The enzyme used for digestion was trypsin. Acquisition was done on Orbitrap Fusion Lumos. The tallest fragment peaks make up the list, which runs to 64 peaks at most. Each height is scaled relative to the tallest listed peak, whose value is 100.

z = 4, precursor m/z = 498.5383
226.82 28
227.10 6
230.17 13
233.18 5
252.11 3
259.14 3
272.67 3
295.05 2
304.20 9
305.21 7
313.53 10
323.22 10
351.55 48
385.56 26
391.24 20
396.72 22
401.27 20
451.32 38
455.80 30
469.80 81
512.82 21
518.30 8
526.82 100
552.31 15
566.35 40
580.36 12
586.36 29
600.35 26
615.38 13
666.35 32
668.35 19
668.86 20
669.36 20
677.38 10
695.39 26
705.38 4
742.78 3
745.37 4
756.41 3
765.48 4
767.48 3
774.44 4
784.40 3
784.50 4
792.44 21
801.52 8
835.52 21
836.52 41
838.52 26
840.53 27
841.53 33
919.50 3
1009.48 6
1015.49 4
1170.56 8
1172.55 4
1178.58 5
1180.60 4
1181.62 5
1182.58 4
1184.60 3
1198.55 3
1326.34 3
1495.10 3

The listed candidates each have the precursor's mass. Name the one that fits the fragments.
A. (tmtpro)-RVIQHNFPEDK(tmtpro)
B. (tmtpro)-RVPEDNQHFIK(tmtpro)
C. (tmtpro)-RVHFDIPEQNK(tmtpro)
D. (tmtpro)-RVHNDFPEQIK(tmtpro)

(tmtpro)-RVIQHNFPEDK(tmtpro), labeled A.

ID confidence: 99%
Peak labels:
227.10: internal PE
252.11: internal HN
305.21: whole tag
313.53: b5 3+
351.55: b6 3+
396.72: y4 2+
401.27: b4 2+
451.32: y1
469.80: b5 2+
518.30: b6-NH3 2+
526.82: b6 2+
566.35: y2
600.35: b7 2+
677.38: y3-H2O
695.39: y3
774.44: y4-H2O
784.50: b4-NH3
792.44: y4
801.52: b4